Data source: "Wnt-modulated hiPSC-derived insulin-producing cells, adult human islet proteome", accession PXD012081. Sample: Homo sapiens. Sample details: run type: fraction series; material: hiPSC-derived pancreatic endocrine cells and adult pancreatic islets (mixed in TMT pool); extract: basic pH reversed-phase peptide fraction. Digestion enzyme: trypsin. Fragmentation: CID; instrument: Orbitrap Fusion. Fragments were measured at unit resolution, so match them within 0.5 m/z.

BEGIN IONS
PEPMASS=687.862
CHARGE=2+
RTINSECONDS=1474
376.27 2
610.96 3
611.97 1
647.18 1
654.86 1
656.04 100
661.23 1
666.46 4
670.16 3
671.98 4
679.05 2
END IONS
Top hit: [TMT6plex]-M[Oxidation]AQEYMK[TMT6plex]
Assignment confidence: 0.80
Runners-up: [TMT6plex]-MAQEYM[Oxidation]K[TMT6plex] 0.05
The fragments leave the site open.
From protein: Mitogen-activated protein kinase kinase kinase 7 (MAP3K7, O43318); Location: 529-535; Taxon: Homo sapiens; Observed mass: 1373.709 Da
Ion assignments for the leading candidate:
y1: 376.27
y3: 670.16
parent-H2O++: 679.05